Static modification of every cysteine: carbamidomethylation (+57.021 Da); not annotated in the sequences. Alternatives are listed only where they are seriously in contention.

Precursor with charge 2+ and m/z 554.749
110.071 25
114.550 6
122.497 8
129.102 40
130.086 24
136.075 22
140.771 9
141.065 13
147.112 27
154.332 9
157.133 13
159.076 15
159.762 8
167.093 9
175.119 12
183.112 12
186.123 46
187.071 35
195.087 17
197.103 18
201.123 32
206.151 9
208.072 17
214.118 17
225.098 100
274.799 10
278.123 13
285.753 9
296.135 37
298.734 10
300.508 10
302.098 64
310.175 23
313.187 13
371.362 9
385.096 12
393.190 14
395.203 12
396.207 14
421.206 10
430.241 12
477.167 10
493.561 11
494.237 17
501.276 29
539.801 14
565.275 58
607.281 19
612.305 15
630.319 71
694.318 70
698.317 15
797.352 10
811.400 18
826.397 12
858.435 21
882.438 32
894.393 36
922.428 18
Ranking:
1. GEDIEATAM[Oxidation]R 99%
PTMs: oxidation on M9 | Elemental formula: C43H73N13O19S | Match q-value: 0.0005 | From protein: NUDIX hydrolase (Fjoh_2605, A5FGN9) | Protein positions: 102-111 | Protein's organism: Flavobacterium johnsoniae | Residues whose order the peaks leave open: G1-E2, A8-M9
Identified fragments:
| m/z | ion |
|---|---|
| 159.076 | a2 |
| 175.119 | y1 |
| 187.071 | b2 |
| 302.098 | b3 |
| 393.190 | y3 |
| 395.203 | y7-H2O++ |
| 430.241 | y4-CH4SO |
| 494.237 | y4 |
| 501.276 | y5-CH4SO |
| 565.275 | y5 |
| 630.319 | y6-CH4SO |
| 694.318 | y6 |
| 858.435 | y8-CH4SO |
| 922.428 | y8 |
Likely interfering peptide: SHAIQMEYK, 2+, precursor 553.77. Ions: y1 147.112, b2 225.098, b3 296.135, y2 310.175, y5 698.317, y6 811.400, y7 882.438

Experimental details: This one is from Flavobacterium johnsoniae UW101. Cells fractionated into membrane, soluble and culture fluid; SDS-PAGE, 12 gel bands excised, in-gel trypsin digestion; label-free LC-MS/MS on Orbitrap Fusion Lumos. Sample details: strain: UW101; extract: SDS-PAGE gel bands, trypsin digest. Peptides were generated by digestion with trypsin. The measurements were made on Orbitrap Fusion Lumos.